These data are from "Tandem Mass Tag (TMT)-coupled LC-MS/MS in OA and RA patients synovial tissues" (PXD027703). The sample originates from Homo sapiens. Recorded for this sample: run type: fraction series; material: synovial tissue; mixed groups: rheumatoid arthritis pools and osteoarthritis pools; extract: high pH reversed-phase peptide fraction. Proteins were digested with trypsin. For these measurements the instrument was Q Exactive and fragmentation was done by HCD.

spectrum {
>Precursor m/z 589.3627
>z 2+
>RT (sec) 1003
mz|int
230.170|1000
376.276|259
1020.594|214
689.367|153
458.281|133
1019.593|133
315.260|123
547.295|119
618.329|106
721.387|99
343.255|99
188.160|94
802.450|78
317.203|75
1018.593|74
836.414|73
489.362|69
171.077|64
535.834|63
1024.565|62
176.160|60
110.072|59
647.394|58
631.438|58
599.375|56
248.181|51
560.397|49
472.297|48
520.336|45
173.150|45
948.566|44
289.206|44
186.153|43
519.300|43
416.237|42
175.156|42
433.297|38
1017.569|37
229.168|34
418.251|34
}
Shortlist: {"[TMT6plex]-STEAAIK[TMT6plex]": "50%", "[TMT6plex]-STEAALK[TMT6plex]": "50%"}
I/L variants: identical fragment masses.
Precursor neutral mass: 1176.711 Da
Matched peaks for the first candidate: y1+ at 376.276 | y2+ at 489.362 | y3+ at 560.397 | y4+ at 631.438 | b1+ at 317.203 | b2+ at 418.251 | b3+ at 547.295 | b4+ at 618.329 | b5+ at 689.367 | b6+ at 802.450 | a1+ at 289.206 | a3+ at 519.300 | cleaved tag at 230.170